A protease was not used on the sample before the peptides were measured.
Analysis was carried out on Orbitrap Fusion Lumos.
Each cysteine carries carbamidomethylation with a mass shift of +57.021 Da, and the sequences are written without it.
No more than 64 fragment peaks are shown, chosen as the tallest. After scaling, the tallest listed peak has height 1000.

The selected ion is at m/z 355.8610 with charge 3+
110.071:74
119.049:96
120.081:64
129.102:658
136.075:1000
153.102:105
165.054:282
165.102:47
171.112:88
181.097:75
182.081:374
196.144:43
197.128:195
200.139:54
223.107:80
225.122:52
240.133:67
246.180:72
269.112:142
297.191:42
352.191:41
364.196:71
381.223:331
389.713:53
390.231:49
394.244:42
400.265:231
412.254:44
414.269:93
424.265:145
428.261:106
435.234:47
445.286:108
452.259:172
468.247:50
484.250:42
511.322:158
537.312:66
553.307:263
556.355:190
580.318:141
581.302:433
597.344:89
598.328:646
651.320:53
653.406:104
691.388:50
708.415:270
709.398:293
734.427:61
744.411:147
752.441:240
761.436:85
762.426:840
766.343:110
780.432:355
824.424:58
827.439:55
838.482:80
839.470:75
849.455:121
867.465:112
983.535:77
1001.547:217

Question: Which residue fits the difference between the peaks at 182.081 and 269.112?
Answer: The interval measures 87.031 and matches serine (S), residue mass 87.032.

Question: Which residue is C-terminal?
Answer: Y (tyrosine).

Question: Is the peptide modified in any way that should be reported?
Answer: Nope.

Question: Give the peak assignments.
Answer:
136.075: immonium Y
182.081: y1+
200.139: internal-KA
225.122: b2-NH3+
269.112: y2+
381.223: b3-NH3+
390.231: b7-H2O++
452.259: b4-NH3+
468.247: y4+
580.318: b5-H2O+
581.302: b5-NH3+
598.328: b5+
708.415: b6-H2O+
709.398: b6-NH3+
780.432: b7-NH3+
824.424: y7+
867.465: b8-NH3+

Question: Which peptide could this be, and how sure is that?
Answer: QLRAEKASY (confidence 99%)

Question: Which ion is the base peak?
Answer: The signal at m/z 136.075 corresponds to immonium Y, namely the immonium ion of tyrosine.

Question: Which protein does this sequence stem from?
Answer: Nuclear mitotic apparatus protein 1 (NUMA1, Q14980, Homo sapiens), residues 1425 to 1433.

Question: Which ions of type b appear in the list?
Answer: b5.